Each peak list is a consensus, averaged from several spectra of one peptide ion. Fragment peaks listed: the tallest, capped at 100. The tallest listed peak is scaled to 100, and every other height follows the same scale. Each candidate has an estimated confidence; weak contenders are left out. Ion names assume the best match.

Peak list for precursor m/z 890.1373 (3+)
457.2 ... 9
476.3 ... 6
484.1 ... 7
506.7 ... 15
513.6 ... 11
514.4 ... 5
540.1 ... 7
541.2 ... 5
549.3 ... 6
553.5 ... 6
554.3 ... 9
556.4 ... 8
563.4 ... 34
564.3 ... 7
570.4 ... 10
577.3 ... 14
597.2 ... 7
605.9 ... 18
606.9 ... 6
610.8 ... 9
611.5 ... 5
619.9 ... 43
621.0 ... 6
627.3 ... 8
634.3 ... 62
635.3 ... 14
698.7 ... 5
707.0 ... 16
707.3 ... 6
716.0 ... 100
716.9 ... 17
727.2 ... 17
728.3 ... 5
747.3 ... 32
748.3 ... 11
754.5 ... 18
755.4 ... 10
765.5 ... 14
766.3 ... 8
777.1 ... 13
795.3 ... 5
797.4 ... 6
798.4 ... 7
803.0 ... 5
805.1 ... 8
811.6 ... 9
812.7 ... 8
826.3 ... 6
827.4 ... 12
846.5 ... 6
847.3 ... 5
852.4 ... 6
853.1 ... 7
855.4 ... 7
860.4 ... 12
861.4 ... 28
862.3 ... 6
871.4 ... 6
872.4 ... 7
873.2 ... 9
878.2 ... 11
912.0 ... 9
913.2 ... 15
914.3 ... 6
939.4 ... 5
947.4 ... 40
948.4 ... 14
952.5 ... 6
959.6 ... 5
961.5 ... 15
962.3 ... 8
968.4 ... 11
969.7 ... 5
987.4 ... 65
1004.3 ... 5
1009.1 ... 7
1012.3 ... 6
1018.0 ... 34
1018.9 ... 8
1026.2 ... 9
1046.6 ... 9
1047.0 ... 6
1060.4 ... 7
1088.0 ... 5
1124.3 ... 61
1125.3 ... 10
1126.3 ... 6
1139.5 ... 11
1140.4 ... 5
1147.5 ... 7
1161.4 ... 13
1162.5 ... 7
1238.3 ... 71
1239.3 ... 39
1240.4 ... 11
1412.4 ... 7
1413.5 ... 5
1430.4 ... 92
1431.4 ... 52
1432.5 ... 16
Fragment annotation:
mz,ion
476.3,y4
577.3,y5 +T
634.3,y6 +G
747.3,y7 +I
860.4,y8 +L
947.4,y9 +S
1060.4,y10 +I
1161.4,y11 +T
1430.4,y14 +PGD
716.0,y14^2
878.2,y17^2 +ILV
727.2,b6
798.4,b7 +A
913.2,b8 +D
457.2,b8^2
1026.2,b9 +I
513.6,b9^2
1139.5,b10 +L
570.4,b10^2
1238.3,b11 +V
619.9,b11^2
754.5,b14^2 +PGD
861.4,b16^2 +TI
961.5,b18^2 +SL
1018.0,b19^2 +I
1046.6,b20^2 +G
1147.5,b22^2 +TT
707.0,y14-H2O^2
765.5,y15^2 or b22^3
635.3,y6 iso1
728.3,b6 iso1
748.3,y7 iso1
914.3,b8 iso1
948.4,y9 iso1
1140.4,b10 iso1
1162.5,y11 iso1
1239.3,b11 iso1
1431.4,y14 iso1
Best match: C[+39.9949]RKPSDADILVPGDTISLIGTTSLR 99%
PTMs: cyclised carbamidomethylation on C1
Theoretical neutral mass: 2667.3902 Da
Explained intensity: 59%
Backbone bonds with an ion: 15 of 24
Protein: Anaerobic glycerol-3-phosphate dehydrogenase subunit A (glpA, P0A9C0)
Protein positions: 248-272
Species: Escherichia coli
Order not fixed by the main ion series: C1-D6, P12-D14, S23-R25

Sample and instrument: organism=Escherichia coli. Which fragmentation method? CID. Fragment tolerance: 0.5 m/z.